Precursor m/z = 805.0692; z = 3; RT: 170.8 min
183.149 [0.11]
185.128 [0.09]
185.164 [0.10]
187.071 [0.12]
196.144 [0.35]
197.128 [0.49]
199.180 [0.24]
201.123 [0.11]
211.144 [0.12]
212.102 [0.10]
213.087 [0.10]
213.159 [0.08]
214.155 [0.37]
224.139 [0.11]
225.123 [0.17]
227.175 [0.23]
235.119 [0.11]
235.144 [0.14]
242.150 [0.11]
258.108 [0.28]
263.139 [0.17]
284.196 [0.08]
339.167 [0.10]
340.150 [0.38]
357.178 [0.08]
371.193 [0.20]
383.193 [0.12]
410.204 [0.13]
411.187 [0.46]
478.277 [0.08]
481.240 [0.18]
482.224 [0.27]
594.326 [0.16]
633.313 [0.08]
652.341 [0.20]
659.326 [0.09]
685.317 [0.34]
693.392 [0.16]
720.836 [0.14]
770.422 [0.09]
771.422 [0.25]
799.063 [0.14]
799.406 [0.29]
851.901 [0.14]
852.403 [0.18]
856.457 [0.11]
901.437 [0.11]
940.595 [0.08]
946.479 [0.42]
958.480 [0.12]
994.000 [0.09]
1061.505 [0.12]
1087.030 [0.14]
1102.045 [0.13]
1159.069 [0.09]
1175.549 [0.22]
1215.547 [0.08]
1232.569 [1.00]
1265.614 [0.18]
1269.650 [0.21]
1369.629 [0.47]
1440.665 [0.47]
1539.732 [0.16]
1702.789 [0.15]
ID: QLDAALVYVAHGNDFFSSGVFR, probability 0.99
Modified residues: none; Calculated monoisotopic mass: 2412.1862 Da; Intensity explained: 71%; Protein match: Cobalt chelatase CbiK, putative (CT0389, Q8KFD8); Precursor neutral mass: 2412.186 Da
Fragment annotation: 185.128: internal AL, 185.164: internal LV-CO, 187.071: internal DA, 213.159: internal LV, 214.155: a2, 224.139: b2-H2O, 225.123: b2-NH3, 235.144: internal VY-CO, 242.150: b2, 258.108: internal DAA, 263.139: internal VY, 284.196: internal ALV, 339.167: b3-H2O, 340.150: b3-NH3, 357.178: b3, 371.193: internal LDAA, 410.204: b4-H2O, 411.187: b4-NH3, 478.277: y4, 481.240: b5-H2O, 482.224: b5-NH3, 594.326: b6-H2O, 652.341: y6, 685.317: y12++, 693.392: b7-H2O, 720.836: y13++, 799.063: precursor-H2O+++, 799.406: y7, 851.901: y15++, 852.403: y15++ isotope, 856.457: b8-H2O, 901.437: y16++, 946.479: y8, 1061.505: y9, 1175.549: y10, 1215.547: y11-NH3, 1232.569: y11, 1369.629: y12, 1440.665: y13, 1539.732: y14, 1702.789: y15

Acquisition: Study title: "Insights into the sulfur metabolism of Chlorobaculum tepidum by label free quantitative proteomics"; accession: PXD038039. The sample was obtained from Chlorobaculum tepidum TLS. Cleavage enzyme: trypsin. How were the ions fragmented? By HCD.